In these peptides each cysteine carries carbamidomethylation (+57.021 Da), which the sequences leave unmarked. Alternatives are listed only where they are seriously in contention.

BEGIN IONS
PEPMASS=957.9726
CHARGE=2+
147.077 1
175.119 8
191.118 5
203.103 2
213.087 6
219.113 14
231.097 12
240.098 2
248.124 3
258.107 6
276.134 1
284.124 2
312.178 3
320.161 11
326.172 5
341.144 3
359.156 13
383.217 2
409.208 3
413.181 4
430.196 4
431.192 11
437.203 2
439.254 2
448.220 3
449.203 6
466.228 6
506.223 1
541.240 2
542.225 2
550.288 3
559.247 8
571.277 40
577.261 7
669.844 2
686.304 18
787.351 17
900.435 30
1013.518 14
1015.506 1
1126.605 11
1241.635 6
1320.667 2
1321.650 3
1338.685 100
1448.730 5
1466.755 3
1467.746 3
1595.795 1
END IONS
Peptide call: FATEQPDLILTN[+0.9840]GMAHR [confident]
Modifications: deamidation on N12
Formula: C83H131N23O27S
Calculated monoisotopic mass: 1913.9305 Da
Precursor error: +0.1 ppm
Matched intensity: 92%
Backbone bonds with an ion: 14 of 16
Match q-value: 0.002
Stretches of unproven order: F1-A2, G13-M14
Explained peaks: y1 (175.12) | a2 (191.12) | int. TE-CO (203.10) | int. PD (213.09) | b2 (219.11) | int. TE (231.10) | int. EQ-H2O (240.10) | int. EQ (258.11) | y2 (312.18) | b3 (320.16) | int. PDL (326.17) | int. QPD (341.14) | int. TEQ (359.16) | y3 (383.22) | int. ATEQ (430.20) | b4-H2O (431.19) | int. PDLI (439.25) | b4 (449.20) | b5-H2O (559.25) | y5 (571.28) | b5 (577.26) | y12^2 (669.84) | y6 (686.30) | y7 (787.35) | y8 (900.44) | y9 (1013.52) | b9 (1015.51) | y10 (1126.61) | y11 (1241.64) | y12-H2O (1320.67) | y12-NH3 (1321.65) | y12 (1338.69) | y13-H2O (1448.73) | y13 (1466.76) | y13 M+1 (1467.75) | y14 (1595.80)

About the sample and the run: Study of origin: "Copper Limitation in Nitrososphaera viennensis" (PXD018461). Species: Nitrososphaera viennensis EN76. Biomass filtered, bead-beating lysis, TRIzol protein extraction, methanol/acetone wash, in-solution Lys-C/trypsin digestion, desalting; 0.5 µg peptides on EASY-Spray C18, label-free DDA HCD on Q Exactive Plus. Experimental condition: strain: EN76; material: cells; treatment: copper limitation (TETA chelator); time: 13 days; extract: TRIzol protein extract. The digestion used trypsin. These spectra were measured on Q Exactive Plus. The peak lists were processed by MaxQuant, which moves fragments of known charge to their 1+ m/z.